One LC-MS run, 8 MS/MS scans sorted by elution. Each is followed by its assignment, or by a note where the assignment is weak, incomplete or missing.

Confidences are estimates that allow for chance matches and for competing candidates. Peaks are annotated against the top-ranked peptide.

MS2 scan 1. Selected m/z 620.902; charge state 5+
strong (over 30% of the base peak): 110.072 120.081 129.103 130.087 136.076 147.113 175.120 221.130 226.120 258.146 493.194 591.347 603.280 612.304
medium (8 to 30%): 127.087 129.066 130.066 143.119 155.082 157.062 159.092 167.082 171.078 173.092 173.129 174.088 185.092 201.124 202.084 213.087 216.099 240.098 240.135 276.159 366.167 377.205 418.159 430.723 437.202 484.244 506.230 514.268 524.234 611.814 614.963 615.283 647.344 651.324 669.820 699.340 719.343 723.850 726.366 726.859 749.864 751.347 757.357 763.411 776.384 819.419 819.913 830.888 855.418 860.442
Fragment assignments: 129.103 is y1-H2O | 120.081 is immonium F | 147.113 is y1 | 110.072 is immonium H | 130.087 is y1-NH3 | 258.146 is y2-H2O | 130.066 is y2-NH3 2+ | 159.092 is immonium W | 669.820 is y11 2+ | 651.324 is y5 | 240.135 is b2 | 726.366 is y12 2+ | 514.268 is y4 | 377.205 is y3 | 276.159 is y2 | 819.419 is y14 2+
Best hit: KE(-h2o)TWQQGNTFTC(cam)SVLHEGLHNHHTEK
Assignment confidence: speculative
Other contenders: KETWQQGNTFT(-h2o)C(cam)SVLHEGLHNHHTEK, speculative; KET(-h2o)WQQGNTFTC(cam)SVLHEGLHNHHTEK, speculative; KETWQQGNT(-h2o)FTC(cam)SVLHEGLHNHHTEK, speculative

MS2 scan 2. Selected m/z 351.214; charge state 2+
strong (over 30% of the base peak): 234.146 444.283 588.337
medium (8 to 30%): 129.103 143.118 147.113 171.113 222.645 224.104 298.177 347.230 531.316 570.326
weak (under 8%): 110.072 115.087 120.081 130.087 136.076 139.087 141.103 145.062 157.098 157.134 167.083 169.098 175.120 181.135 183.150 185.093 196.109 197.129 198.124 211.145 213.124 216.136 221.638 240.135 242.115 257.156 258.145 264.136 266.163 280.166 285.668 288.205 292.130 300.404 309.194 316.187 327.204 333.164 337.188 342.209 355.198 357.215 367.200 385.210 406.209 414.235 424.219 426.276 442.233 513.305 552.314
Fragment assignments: 588.337 is y6 | 444.283 is y4 | 234.146 is y2 | 570.326 is y6-H2O | 171.113 is b2 | 531.316 is y5 | 298.177 is int(SPL) | 143.118 is a2 | 129.103 is y1-H2O | 347.230 is y3 | 222.645 is y4 2+ | 224.104 is int(GSP-H2O) | 147.113 is y1 | 216.136 is y2-H2O | 280.166 is int(SPL-H2O) | 183.150 is int(PL-CO) | 257.156 is y5-H2O 2+ | 211.145 is int(PL) | 327.204 is a4 | 242.115 is int(GSP) | 355.198 is b4 | 130.087 is y1-NH3 | 513.305 is y5-H2O | 185.093 is int(SP) | 426.276 is y4-H2O | 258.145 is b3 | 385.210 is int(SPLS) | 285.668 is y6-H2O 2+ | 145.062 is int(GS) | 337.188 is b4-H2O | 342.209 is parent-H2O 2+ | 266.163 is y5 2+ | 157.098 is int(SP-CO) | 240.135 is b3-H2O | 167.083 is int(SP-H2O)
Best hit: LGSPLSK
Assignment confidence: firm
From protein: Phosphoenolpyruvate carboxykinase, cytosolic [GTP] (PCK1, P35558)

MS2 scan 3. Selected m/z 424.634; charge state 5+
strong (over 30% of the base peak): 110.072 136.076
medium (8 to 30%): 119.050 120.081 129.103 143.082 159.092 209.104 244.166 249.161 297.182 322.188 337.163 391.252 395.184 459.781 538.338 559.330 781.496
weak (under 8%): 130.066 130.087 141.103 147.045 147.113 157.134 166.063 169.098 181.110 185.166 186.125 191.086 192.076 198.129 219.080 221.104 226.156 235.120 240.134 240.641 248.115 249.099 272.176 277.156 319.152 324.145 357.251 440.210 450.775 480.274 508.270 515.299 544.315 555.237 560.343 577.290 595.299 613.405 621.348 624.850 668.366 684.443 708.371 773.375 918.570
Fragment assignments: 136.076 is immonium Y | 110.072 is immonium H | 781.496 is y7 | 244.166 is y2 | 209.104 is int(AH) | 249.161 is a2 | 559.330 is y10 2+ | 395.184 is int(AHW) | 391.252 is y7 2+ | 159.092 is immonium W | 538.338 is int(PAAK(cam)L) | 459.781 is y8 2+ | 129.103 is y1-H2O | 322.188 is int(LAH) | 337.163 is int(AQH) | 143.082 is int(AA) | 668.366 is y12 2+ | 508.270 is int(LAHW) | 624.850 is y11 2+ | 147.113 is y1 | 191.086 is int(SM-CO) | 226.156 is y2-H2O | 181.110 is int(AH-CO) | 130.087 is y1-NH3 | 684.443 is y6 | 141.103 is int(PA-CO) | 515.299 is y9-NH3 2+ | 613.405 is y5 | 240.134 is int(PAA) | 169.098 is int(PA) | 324.145 is int(HW) | 357.251 is y3 | 277.156 is b2 | 219.080 is int(SM) | 235.120 is int(HP)
Best hit: YLAHWLSMAQHPAAK(cam)LPK
Assignment confidence: fair

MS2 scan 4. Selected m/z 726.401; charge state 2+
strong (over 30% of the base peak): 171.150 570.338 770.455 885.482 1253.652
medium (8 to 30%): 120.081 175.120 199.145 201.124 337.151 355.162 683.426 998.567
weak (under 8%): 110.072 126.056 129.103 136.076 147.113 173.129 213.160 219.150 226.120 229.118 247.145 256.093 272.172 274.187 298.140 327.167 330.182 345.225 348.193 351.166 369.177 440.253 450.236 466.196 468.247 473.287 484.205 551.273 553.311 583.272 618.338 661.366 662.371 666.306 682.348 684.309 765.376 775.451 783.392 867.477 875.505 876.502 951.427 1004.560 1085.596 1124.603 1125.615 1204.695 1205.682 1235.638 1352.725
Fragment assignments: 1253.652 is y12 | 171.150 is a2 | 570.338 is y5 | 770.455 is y7 | 885.482 is y8 | 998.567 is y9 | 199.145 is b2 | 175.120 is y1 | 683.426 is y6 | 201.124 is int(SL) | 355.162 is int(VQ(-nh3)GS) | 369.177 is int(Q(-nh3)GSL) | 1352.725 is y13 | 553.311 is y5-NH3 | 345.225 is y3 | 1235.638 is y12-H2O | 274.187 is y2 | 229.118 is int(LD) | 1125.615 is y11-H2O isotope | 173.129 is int(SL-CO) | 1085.596 is y10 | 226.120 is int(PQ) | 473.287 is y4 | 256.093 is int(Q(-nh3)GS) | 867.477 is y8-H2O | 1124.603 is y11-H2O | 682.348 is b7
Best hit: VVQ(-nh3)GSLDSLPQAVR
Assignment confidence: fair

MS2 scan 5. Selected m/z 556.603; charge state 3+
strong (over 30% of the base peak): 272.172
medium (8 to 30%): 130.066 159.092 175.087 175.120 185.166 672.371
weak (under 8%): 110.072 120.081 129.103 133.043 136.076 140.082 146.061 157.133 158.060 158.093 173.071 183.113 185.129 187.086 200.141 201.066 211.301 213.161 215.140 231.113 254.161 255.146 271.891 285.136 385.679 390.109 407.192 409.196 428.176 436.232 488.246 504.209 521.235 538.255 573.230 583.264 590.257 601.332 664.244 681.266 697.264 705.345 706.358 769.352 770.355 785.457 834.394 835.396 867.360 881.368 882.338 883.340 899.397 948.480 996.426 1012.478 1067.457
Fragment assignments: 272.172 is y2 | 175.120 is y1 | 672.371 is y6 | 159.092 is immonium W | 601.332 is y5 | 255.146 is y2-NH3 | 883.340 is b6 | 157.133 is int(LA-CO) | 488.246 is y4 | 770.355 is y12 2+ | 681.266 is b5 | 834.394 is parent 2+ | 785.457 is y7 | 185.129 is int(LA) | 996.426 is b7 | 158.093 is y1-NH3 | 215.140 is int(LT) | 407.192 is b3 | 664.244 is b5-NH3 | 521.235 is b4 | 136.076 is immonium Y | 1067.457 is b8 | 254.161 is y2-H2O | 390.109 is int(DNC(cam)) | 133.043 is immonium C(cam) | 504.209 is b4-NH3
Best hit: KYDNC(cam)W(ox)LALTDPR
Assignment confidence: good
From protein: Phosphoenolpyruvate carboxykinase, cytosolic [GTP] (PCK1, P35558)

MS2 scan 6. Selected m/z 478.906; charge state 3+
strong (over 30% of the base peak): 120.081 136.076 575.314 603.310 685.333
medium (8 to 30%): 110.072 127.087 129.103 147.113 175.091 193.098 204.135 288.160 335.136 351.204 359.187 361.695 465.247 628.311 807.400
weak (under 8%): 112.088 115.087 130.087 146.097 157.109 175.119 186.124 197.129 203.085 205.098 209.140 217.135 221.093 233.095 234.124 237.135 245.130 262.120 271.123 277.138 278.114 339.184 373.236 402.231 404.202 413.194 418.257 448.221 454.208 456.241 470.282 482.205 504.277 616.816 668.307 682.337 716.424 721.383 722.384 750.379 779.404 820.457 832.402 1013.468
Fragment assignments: 120.081 is immonium F | 603.310 is b5 | 685.333 is y6 | 136.076 is immonium Y | 575.314 is a5 | 204.135 is y2 | 351.204 is y3 | 465.247 is y4 | 359.187 is b3 | 193.098 is int(GY-CO) | 129.103 is y1-H2O | 175.091 is a2 | 335.136 is int(GYN) | 807.400 is b7 | 147.113 is y1 | 628.311 is y5 | 448.221 is y4-NH3 | 722.384 is a6 | 217.135 is int(PF-CO) | 616.816 is y10 2+ | 221.093 is int(GY) | 234.124 is int(NF-CO) | 682.337 is y11 2+ | 278.114 is int(YN) | 130.087 is y1-NH3 | 832.402 is y7 | 186.124 is y2-H2O | 262.120 is int(NF) | 750.379 is b6 | 779.404 is a7 | 245.130 is int(PF) | 456.241 is b4 | 112.088 is immonium R-NH3 | 482.205 is int(FGYN) | 203.085 is b2 | 205.098 is int(FG) | 668.307 is y6-NH3 | 404.202 is b7 2+
Best hit: AMRPFFGYNFGK
Assignment confidence: firm
From protein: Phosphoenolpyruvate carboxykinase, cytosolic [GTP] (PCK1, P35558)

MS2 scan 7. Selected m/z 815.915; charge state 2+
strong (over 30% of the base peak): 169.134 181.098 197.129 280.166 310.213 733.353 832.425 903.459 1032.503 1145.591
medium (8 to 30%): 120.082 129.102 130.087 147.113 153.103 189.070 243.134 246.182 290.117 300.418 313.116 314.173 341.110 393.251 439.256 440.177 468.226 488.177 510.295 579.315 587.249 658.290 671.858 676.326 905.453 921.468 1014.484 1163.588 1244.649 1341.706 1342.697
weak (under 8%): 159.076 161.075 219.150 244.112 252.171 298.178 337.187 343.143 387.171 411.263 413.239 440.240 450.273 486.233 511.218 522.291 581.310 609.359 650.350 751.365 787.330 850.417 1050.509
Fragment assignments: 169.134 is int(PV-CO) | 197.129 is int(PV) | 1145.591 is y11 | 733.353 is y7 | 1032.503 is y10 | 903.459 is y9 | 280.166 is int(TPV-H2O) | 832.425 is y8 | 310.213 is int(PVL) | 393.251 is y3 | 147.113 is y1 | 120.082 is immonium F | 341.110 is int(GD(-h2o)GE) | 189.070 is b2 | 290.117 is b3 | 439.256 is int(PVLE) | 246.182 is y2 | 314.173 is int(LEA) | 1341.706 is y13 | 130.087 is y1-NH3 | 468.226 is b5-H2O | 579.315 is y5 | 510.295 is int(PVLEA) | 243.134 is int(LE) | 1244.649 is y12 | 129.102 is y1-H2O | 1014.484 is y10-H2O | 676.326 is y6 | 522.291 is y4 | 413.239 is int(VLEA) | 387.171 is b4 | 411.263 is int(TPVL) | 298.178 is int(TPV) | 161.075 is a2 | 609.359 is int(PVLEAV) | 581.310 is b6-H2O | 159.076 is int(GT) | 486.233 is b5
Best hit: MGTPVLEAVGD(-h2o)GEFVK
Assignment confidence: good
From protein: Phosphoenolpyruvate carboxykinase, cytosolic [GTP] (PCK1, P35558)

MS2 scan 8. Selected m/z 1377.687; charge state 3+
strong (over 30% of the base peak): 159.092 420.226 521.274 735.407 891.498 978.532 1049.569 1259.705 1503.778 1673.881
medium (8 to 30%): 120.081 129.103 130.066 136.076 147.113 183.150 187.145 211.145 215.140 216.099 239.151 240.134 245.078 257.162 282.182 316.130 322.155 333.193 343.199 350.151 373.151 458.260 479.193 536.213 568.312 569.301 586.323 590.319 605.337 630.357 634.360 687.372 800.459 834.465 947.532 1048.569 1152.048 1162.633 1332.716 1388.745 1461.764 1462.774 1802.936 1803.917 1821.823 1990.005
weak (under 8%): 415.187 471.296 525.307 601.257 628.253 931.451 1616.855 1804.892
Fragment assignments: 1259.705 is y12 | 521.274 is y4 | 978.532 is y9 | 735.407 is y6 | 1503.778 is y14 | 1049.569 is y10 | 891.498 is y8 | 420.226 is y3 | 159.092 is immonium W | 1673.881 is y16 | 187.145 is a2 | 333.193 is y2 | 350.151 is int(YW) | 1388.745 is y13 | 634.360 is y5 | 586.323 is b5 | 136.076 is immonium Y | 215.140 is b2 | 343.199 is b3 | 800.459 is b7 | 630.357 is y12 2+ | 257.162 is int(QK) | 373.151 is int(WEG) | 147.113 is y1 | 1802.936 is y17 | 458.260 is int(KN(deam)TI) | 129.103 is y1-H2O | 322.155 is int(YW-CO) | 316.130 is int(WE) | 183.150 is int(PL-CO) | 1332.716 is b12 | 687.372 is b6 | 1462.774 is b13 isotope | 1461.764 is b13 | 216.099 is int(TN) | 211.145 is int(PL) | 479.193 is int(YWE) | 568.312 is b5-H2O | 947.532 is b8 | 120.081 is immonium F | 282.182 is int(PLA) | 245.078 is int(DE) | 1048.569 is b9 | 536.213 is int(YWEG) | 569.301 is b5-NH3 | 415.187 is int(EGID) | 1616.855 is y15 | 931.451 is b18-NH3 2+ | 471.296 is b4 | 525.307 is int(PLASGV) | 1804.892 is b34 2+
Best hit: TIQKN(deam)TIFTNVAETSDGGVYWEGIDEPLASGVTITSWK isolated at M+2
Assignment confidence: good
From protein: Phosphoenolpyruvate carboxykinase, cytosolic [GTP] (PCK1, P35558)

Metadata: The material is from Homo sapiens. enzyme=trypsin. MS instrument: Q Exactive | fragmentation: HCD.